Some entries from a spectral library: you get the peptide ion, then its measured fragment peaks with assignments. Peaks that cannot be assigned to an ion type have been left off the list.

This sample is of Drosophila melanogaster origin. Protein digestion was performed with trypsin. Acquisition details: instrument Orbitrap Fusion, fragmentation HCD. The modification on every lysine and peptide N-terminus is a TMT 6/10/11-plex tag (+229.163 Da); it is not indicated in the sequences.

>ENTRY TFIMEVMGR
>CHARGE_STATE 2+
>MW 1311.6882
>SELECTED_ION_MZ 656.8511
# mz,height [%],assignment
120.081,6,immonium F
157.109,4,y1-H2O
158.093,28,y1-NH3
175.119,62,y1
189.070,5,internal MG
215.114,35,y2-NH3
229.119,4,internal EV
230.171,91,intact tag
232.141,17,y2
233.165,6,internal FI-CO
261.091,20,internal ME
261.160,8,internal FI
303.224,32,a1
331.219,55,b1
346.155,32,y3-NH3
360.160,16,internal MEV
363.182,17,y3
374.176,8,internal IME
392.201,3,internal FIM
445.224,7,y4-NH3
450.293,15,a2
460.277,6,b2-H2O
462.251,62,y4
478.288,54,b2
521.245,8,internal FIME
563.378,14,a3
591.296,13,y5
591.373,74,b3
647.850,14,precursor-H2O^2
694.419,4,a4
722.337,33,y6
722.414,55,b4
823.463,17,a5
835.421,24,y7
851.457,100,b5
922.532,5,a6
950.526,30,b6
982.490,31,y8
1081.568,5,b7
END
Posterior probability: 99%

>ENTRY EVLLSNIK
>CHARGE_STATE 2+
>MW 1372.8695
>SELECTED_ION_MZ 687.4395
# mz,height [%],assignment
213.160,2,internal VL
230.170,100,intact tag
315.166,3,internal LSN
331.217,26,a1
359.212,79,b1
376.275,55,y1
428.250,2,internal LLSN
430.286,22,a2
458.281,70,b2
471.349,5,y2-H2O
489.359,20,y2
543.370,10,a3
571.365,77,b3
586.376,3,y3-NH3
603.402,22,y3
656.454,5,a4
672.423,2,y4-H2O
678.437,8,precursor-H2O^2
678.932,10,precursor-NH3^2
684.450,42,b4
690.434,55,y4
743.487,2,a5
753.470,6,b5-H2O
771.481,21,b5
803.518,39,y5
857.529,5,a6
867.514,9,b6-H2O
885.524,25,b6
916.603,30,y6
970.612,3,a7
998.607,13,b7
1015.672,19,y7
END
Posterior probability: 99%

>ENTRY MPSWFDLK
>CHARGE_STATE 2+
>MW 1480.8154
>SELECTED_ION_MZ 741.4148
# mz,height [%],assignment
120.081,4,immonium F
157.098,2,internal PS-CO
159.092,7,immonium W
185.093,3,internal PS
230.171,100,intact tag
246.124,1,internal SW-CO
274.119,3,internal SW
333.217,46,a1
353.162,5,internal PSW-H2O
361.212,55,b1
371.172,4,internal PSW
376.277,29,y1
449.183,2,internal WFD
458.265,2,b2
489.362,50,y2
517.303,2,a3
518.242,1,internal PSWF
545.298,7,b3
561.316,1,y7^2
604.390,16,y3
633.270,7,internal PSWFD
703.383,5,a4
731.378,5,b4
751.459,15,y4
850.453,1,a5
878.448,2,b5
937.539,6,y5
993.475,14,b6
1024.571,5,y6
1103.614,2,y7-H2O
1106.560,2,b7
1121.625,25,y7
END
Posterior probability: 99%

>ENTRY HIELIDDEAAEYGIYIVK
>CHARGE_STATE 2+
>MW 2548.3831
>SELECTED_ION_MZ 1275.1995
# mz,height [%],assignment
136.076,9,immonium Y
230.170,100,intact tag
243.134,4,internal IE
249.160,4,internal IY-CO
277.154,3,internal IY
316.114,3,internal DEA
334.176,6,internal YGI
339.234,28,a1
367.229,99,b1
376.275,69,y1
431.140,5,internal DDEA
452.318,13,a2
475.344,42,y2
480.313,46,b2
581.361,14,a3
588.428,30,y3
609.355,88,b3
633.332,21,b9^2
668.851,6,b10^2
694.445,13,a4
722.440,54,b4
733.372,7,b11^2
751.491,38,y4
807.529,5,a5
835.524,28,b5
864.576,7,y5
921.597,21,y6
950.551,29,b6
1065.577,33,b7
1084.659,13,y7
1166.625,4,a8
1194.620,20,b8
1213.704,6,y8
1265.656,17,b9
1284.737,5,y9
1336.694,10,b10
1355.776,5,y10
1465.733,11,b11
1484.810,4,y11
1599.839,3,y12
1628.803,4,b12
1685.820,7,b13
1714.872,3,y13
1798.908,4,b14
END
Posterior probability: 99%